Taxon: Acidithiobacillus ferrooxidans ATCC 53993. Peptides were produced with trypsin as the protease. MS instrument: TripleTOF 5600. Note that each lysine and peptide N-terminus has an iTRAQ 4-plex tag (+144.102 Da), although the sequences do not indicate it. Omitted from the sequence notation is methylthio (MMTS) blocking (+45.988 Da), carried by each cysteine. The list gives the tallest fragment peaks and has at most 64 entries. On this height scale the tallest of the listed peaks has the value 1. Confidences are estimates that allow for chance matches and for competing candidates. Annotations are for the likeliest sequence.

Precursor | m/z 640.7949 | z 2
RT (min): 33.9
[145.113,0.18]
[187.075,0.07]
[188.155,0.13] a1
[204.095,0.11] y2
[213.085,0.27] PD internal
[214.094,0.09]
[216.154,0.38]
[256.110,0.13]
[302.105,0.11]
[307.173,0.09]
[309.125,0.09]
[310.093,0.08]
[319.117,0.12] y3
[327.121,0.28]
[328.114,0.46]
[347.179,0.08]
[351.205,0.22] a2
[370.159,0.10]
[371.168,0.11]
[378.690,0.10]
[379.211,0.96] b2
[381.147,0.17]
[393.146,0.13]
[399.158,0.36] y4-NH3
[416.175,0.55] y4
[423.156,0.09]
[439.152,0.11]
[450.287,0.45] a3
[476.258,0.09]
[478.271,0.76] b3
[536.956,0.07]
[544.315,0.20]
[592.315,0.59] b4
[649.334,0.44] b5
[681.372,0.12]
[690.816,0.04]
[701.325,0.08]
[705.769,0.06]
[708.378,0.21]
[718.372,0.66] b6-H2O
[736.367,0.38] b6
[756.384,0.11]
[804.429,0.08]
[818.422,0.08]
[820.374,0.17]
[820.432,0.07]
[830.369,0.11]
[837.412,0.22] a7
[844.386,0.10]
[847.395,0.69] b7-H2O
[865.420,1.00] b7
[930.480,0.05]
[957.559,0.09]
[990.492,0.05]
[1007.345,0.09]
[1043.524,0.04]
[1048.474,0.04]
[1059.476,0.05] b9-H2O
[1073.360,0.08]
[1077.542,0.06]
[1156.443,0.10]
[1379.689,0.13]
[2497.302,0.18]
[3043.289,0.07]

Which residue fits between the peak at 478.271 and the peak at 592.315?
The two peaks differ by 114.044; this matches asparagine (N), residue mass 114.043.

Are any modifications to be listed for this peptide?
The answer is no.

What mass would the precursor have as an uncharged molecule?
A neutral mass of 1279.575 Da follows from (m/z − 1.00728) × 2.

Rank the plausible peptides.
AYVNGSEPDNA [high]

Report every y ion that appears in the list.
y2, y3 and y4.

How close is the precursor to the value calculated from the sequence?
The calculated m/z equals 640.7974; accordingly, the error equals -3.9 ppm.

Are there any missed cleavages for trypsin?
No site was missed.